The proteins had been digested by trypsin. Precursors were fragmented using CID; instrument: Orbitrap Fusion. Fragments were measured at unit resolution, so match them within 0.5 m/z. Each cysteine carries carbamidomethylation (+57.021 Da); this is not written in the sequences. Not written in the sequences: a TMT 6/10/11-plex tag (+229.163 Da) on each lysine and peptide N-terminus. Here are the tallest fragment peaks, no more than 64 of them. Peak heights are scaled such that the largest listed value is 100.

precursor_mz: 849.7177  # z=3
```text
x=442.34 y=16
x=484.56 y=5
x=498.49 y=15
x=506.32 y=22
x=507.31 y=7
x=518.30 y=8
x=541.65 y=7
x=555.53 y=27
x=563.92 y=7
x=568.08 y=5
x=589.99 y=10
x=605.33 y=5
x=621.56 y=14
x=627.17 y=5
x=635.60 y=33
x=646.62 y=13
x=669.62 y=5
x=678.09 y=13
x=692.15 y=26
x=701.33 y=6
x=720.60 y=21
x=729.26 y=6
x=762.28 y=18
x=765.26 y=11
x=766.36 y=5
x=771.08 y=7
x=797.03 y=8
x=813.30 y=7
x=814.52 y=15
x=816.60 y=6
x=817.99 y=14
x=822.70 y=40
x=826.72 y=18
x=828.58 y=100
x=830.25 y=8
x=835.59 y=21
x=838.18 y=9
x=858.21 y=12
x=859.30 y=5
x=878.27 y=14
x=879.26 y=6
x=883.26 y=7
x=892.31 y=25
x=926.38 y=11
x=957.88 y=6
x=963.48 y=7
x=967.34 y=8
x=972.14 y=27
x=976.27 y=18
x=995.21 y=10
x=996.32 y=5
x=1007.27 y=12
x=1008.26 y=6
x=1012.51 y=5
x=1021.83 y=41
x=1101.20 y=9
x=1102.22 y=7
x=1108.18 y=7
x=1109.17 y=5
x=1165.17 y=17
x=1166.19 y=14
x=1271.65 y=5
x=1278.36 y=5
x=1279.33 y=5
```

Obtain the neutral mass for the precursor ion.
Computed: 2546.131 Da. Method: (m/z − 1.00728) × 3.

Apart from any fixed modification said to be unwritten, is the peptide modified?
Yes, report oxidation on M17.

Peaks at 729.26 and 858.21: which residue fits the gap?
The step is 128.95; glutamate (E) has residue mass 129.04 and matches it.

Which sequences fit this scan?
CQPNEHNCLGTELCVPM(ox)SR - high, 99%

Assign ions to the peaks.
y4 (506.32); y5 (605.33); y6 (765.26); y7 (878.27); y8 (1007.27); y11 (1278.36); b2 (518.30); b4 (729.26); b5 (858.21); b6 (995.21); b6++ (498.49); b8++ (635.60); b9++ (692.15); b10++ (720.60); b12++ (835.59); b13++ (892.31); b14++ (972.14); b15++ (1021.83); y4 M+1 (507.31); y6 M+1 (766.36); b5 M+1 (859.30); y7 M+1 (879.26); b6 M+1 (996.32); y8 M+1 (1008.26); y11 M+1 (1279.33)

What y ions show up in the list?
y4, y5, y6, y7, y8 and y11.